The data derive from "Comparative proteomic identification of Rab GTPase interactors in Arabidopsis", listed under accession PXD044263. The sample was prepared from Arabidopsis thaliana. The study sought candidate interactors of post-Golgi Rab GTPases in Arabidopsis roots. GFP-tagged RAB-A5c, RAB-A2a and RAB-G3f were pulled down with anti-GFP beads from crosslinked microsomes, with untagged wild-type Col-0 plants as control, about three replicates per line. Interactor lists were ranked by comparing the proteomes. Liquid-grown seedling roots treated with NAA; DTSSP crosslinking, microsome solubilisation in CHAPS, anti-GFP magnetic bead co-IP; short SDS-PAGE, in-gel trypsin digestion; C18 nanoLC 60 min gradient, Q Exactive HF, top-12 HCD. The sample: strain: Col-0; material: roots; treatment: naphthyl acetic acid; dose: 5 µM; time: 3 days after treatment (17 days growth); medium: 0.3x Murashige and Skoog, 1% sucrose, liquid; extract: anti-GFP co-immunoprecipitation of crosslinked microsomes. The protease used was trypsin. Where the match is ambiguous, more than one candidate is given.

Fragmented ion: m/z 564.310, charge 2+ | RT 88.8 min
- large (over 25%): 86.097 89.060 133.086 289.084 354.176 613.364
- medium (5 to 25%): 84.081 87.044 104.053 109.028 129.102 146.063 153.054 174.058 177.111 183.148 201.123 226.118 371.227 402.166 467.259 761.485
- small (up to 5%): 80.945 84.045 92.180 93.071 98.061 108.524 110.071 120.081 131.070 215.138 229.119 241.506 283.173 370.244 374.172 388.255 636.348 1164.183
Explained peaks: 84.045 [immonium Q-NH3], 84.081 [immonium K-NH3], 86.097 [immonium L/I], 104.053 [immonium M], 129.102 [y1-H2O], 146.063 [a1], 174.058 [b1], 201.123 [int(DL-CO)], 226.118 [int(PQ)], 229.119 [int(DL)], 289.084 [b2], 354.176 [int(PQQ)], 370.244 [y3-H2O], 371.227 [y3-NH3], 374.172 [a3], 388.255 [y3], 402.166 [b3], 467.259 [int(IPQQ)], 613.364 [y5]
Sequences that fit:
* [Acetyl]-MDLIPQQLK (99%)
Calculated mass: 1126.6056 Da
Backbone bonds with an ion: 5 of 8
Observed mass: 1126.605 Da
Order not fixed by the main ion series: P5-Q6, Q7-K9